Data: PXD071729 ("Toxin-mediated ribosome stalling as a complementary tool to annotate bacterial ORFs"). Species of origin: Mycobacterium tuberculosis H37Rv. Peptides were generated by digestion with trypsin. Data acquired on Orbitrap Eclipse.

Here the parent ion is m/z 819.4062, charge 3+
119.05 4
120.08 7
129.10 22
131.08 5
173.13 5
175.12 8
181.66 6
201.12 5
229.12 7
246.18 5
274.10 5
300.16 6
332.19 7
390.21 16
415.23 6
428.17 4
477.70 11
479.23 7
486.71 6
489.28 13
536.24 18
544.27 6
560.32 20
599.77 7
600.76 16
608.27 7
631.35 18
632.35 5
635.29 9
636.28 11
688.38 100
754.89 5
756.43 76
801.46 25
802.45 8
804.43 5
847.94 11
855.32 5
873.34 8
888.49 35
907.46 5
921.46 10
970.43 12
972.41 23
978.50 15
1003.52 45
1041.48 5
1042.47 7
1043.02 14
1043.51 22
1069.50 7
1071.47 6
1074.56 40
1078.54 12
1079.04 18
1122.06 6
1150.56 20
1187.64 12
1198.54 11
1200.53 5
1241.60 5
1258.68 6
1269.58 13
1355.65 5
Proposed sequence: GVGSAENFSVVEALADSLGAAVGASR + a sodium ion in place of a proton (+21.982 Da) (site open)
P(correct): 0.90
Competing matches: none
From protein: Electron transfer flavoprotein subunit alpha (etfA, P9WNG9)
Neutral mass: 2455.197 Da
Annotation:
175.12	y1
390.21	y4
489.28	y5
560.32	y6
631.35	y7
688.38	y8
801.46	y9
888.49	y10
1003.52	y11
1074.56	y12
1187.64	y13
1258.68	y14
754.89	y16²⁺
804.43	y17²⁺
847.94	y18²⁺
921.46	y19²⁺
978.50	y20²⁺
1043.02	y21²⁺
1078.54	y22²⁺
1122.06	y23²⁺
1150.56	y24²⁺
1198.54	b12
1269.58	b13
129.10	a2
173.13	internal SL-CO
201.12	internal SL
274.10	internal ADS
300.16	internal LAD
120.08	Imm-F
1043.51	y21²⁺ 13C
1079.04	y22²⁺ 13C